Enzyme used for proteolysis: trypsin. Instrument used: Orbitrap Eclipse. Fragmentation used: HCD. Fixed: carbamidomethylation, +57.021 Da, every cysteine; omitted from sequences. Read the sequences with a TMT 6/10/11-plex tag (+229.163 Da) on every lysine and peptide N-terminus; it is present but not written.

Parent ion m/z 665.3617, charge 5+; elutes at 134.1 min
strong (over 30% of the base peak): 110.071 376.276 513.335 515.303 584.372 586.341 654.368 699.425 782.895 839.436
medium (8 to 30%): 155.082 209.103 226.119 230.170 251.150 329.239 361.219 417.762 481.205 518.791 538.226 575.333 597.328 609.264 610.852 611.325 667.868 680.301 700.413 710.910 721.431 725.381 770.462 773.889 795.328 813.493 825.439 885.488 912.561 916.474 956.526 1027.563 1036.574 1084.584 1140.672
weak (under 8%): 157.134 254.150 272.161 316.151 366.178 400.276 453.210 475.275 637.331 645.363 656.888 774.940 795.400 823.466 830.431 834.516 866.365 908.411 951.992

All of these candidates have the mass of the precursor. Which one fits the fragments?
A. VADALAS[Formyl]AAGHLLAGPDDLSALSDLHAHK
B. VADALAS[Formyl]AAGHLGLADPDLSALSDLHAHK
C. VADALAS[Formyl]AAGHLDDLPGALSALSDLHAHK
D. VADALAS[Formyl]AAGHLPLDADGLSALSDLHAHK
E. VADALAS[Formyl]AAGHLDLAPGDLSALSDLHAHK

C, peptide VADALAS[Formyl]AAGHLDDLPGALSALSDLHAHK. The matched b and y ions number 27 for A, 27 for B, 33 for C, 27 for D and 28 for E.

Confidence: highly likely, 90%
Peak annotations: 110.07 is imm. H | 155.08 is internal PG | 209.10 is internal HA | 226.12 is internal PGA | 230.17 is intact tag | 251.15 is internal HL | 254.15 is internal ALS-H2O | 272.16 is internal ALS | 316.15 is internal LSD | 329.24 is b1 | 361.22 is y4^2 | 366.18 is internal HLD | 376.28 is y1 | 400.28 is b2 | 417.76 is y5^2 | 453.21 is internal SDLH | 475.28 is y6^2 | 481.21 is internal HLDD | 513.34 is y2 | 515.30 is b3 | 518.79 is y7^2 | 575.33 is y8^2 | 584.37 is y3 | 586.34 is b4 | 610.85 is y9^2 | 611.33 is b11^2 | 645.36 is y10-H2O^2 | 654.37 is y10^2 | 667.87 is b12^2 | 699.43 is b5 | 710.91 is y11^2 | 721.43 is y4 | 725.38 is b13^2 | 770.46 is b6 | 773.89 is b14-H2O^2 | 774.94 is y13^2 | 782.90 is b14^2 | 823.47 is y14^2 | 830.43 is b15-H2O^2 | 834.52 is y5 | 839.44 is b15^2 | 885.49 is b7 | 916.47 is b17^2 | 951.99 is b18^2 | 956.53 is b8 | 1027.56 is b9 | 1036.57 is y7 | 1084.58 is b10